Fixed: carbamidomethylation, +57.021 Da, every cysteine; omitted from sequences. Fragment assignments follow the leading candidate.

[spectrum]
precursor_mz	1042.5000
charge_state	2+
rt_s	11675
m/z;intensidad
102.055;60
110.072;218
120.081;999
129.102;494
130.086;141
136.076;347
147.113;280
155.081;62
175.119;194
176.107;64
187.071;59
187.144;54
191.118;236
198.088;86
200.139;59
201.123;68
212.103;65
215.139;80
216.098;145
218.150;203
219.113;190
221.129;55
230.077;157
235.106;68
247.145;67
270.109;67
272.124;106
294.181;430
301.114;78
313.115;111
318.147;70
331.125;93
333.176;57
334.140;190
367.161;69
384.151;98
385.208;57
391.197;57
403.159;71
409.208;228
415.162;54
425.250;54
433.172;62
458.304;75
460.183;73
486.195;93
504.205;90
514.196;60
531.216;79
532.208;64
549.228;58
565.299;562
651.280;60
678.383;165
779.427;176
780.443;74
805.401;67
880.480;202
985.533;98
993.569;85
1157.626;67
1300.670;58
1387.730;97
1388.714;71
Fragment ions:
  120.081 imm F
  565.299 y5
  129.102 y1-18
  294.181 y2
  136.076 imm Y
  147.113 y1
  191.118 a2
  409.208 y3
  880.480 y8
  219.113 b2
  334.140 b3
  779.427 y7
  678.383 y6
  230.077 int. DN
  216.098 int. NT
  130.086 y1-17
  313.115 int. DNT-18
  272.124 int. GVD
  331.125 int. DNT
  198.088 int. NT-18
  993.569 y9
  215.139 int. IT
  531.216 b5-18
  301.114 int. ADN
  235.106 int. FS
  532.208 b5-17
  187.071 int. AD
  1300.670 y12
  549.228 b5
  391.197 y3-18
  385.208 int. IGVD
  187.144 int. IT-28
Rank 1: FADNTFSGSYITTIGVDFK selected as M+1
Conf.: leaning
Not ruled out: FADN[Deamidated]TFSGSYITTIGVDFK (doubtful)
The extra dalton could be deamidation or an isotope peak.
Species: Homo sapiens
Precursor neutral mass: 2082.985 Da (M+1 peak)

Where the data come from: Species sampled: Homo sapiens. Conditions of this sample: material: peripheral blood mononuclear cells; treatment: inflammatory stimulation plus dexamethasone; extract: nuclear proteins; method: Q Exactive LC-MS/MS. Digestion protease: trypsin. Fragmentation mode: HCD.